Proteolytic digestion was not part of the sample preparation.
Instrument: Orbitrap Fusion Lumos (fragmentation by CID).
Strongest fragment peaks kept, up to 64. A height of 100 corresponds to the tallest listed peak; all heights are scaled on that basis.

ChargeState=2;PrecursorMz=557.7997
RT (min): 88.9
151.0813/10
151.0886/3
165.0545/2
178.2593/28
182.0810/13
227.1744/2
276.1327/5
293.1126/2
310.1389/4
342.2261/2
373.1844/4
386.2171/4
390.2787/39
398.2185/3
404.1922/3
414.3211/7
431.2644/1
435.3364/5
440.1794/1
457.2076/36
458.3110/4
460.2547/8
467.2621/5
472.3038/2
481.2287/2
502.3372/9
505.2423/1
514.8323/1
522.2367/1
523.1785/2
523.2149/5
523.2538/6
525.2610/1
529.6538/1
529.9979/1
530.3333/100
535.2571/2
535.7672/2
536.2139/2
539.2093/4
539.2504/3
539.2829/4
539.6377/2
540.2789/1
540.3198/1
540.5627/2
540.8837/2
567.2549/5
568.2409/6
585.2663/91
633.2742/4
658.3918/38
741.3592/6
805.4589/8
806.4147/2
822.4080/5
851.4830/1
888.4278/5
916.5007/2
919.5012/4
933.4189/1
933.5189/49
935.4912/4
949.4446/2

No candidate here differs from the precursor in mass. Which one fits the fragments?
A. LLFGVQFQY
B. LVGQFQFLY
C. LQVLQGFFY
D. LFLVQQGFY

A.

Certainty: 0.99
What each peak is: {"182.0810": "y1", "227.1744": "b2", "276.1327": "internal-QF", "293.1126": "y2-NH3", "310.1389": "y2", "404.1922": "internal-QFQ", "431.2644": "b4", "440.1794": "y3-NH3", "457.2076": "y3", "502.3372": "a5", "530.3333": "b5", "567.2549": "y4-H2O", "568.2409": "y4-NH3", "585.2663": "y4", "658.3918": "b6", "741.3592": "y6", "805.4589": "b7", "888.4278": "y7", "916.5007": "b8-NH3", "933.5189": "b8"}